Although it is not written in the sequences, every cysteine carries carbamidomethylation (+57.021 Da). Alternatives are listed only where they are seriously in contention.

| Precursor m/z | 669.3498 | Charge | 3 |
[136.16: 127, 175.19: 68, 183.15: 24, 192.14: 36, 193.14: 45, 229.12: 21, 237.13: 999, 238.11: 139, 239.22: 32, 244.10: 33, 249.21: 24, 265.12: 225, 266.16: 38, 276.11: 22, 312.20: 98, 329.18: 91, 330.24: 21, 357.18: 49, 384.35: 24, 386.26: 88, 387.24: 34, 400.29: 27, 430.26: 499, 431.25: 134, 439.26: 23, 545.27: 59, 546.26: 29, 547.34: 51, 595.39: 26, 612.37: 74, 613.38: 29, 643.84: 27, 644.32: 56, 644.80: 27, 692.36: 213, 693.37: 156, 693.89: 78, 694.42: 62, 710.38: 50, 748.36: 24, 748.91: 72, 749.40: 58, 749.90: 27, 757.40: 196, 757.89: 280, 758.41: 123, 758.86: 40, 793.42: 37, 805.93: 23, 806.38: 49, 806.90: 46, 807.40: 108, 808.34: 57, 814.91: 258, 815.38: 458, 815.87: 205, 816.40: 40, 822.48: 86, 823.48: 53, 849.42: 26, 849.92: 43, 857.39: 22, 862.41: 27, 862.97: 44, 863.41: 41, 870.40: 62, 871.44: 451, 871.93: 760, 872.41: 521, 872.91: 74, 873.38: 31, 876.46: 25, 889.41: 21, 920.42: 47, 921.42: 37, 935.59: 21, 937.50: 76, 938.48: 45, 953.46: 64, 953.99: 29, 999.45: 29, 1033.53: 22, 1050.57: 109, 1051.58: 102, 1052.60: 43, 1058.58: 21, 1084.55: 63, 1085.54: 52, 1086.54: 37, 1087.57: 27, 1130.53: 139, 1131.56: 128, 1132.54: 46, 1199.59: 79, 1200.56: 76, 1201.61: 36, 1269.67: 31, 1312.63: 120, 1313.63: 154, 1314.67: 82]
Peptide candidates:
  TYLDQVRPILDFDTPGR (99%)
Modifications: none | Cleavages seen: 13 of 16 | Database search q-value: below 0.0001 | Protein match: Tyrosine--tRNA ligase (tyrS, Q119C0) | Residues: 110-126 | Species: Trichodesmium erythraeum | Order taken from the database: T1-Y2, Q5-V6, P15-G16
Fragment matches:
- Y immonium, 136.16
- y1, 175.19
- a2, 237.13
- b2, 265.12
- y3-NH3, 312.20
- y3, 329.18
- y4, 430.26
- y4 isotope, 431.25
- y5, 545.27
- y11^2+, 643.84
- y6, 692.36
- y13^2+, 757.89
- y7, 807.40
- y7 isotope, 808.34
- y14^2+, 815.38
- y15^2+, 871.93
- b7, 876.46
- y8, 920.42
- y9, 1033.53
- y10, 1130.53

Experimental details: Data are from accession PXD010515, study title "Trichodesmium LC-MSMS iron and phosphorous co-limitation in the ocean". The sample analysed here came from Trichodesmium erythraeum IMS101. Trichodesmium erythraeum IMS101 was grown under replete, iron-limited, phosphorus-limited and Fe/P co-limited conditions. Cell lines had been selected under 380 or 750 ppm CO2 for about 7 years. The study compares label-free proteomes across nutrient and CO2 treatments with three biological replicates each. Experimental condition: strain: IMS101. Enzyme used for proteolysis: trypsin. Which instrument? Orbitrap Fusion. Fragment tolerance: 0.5 m/z.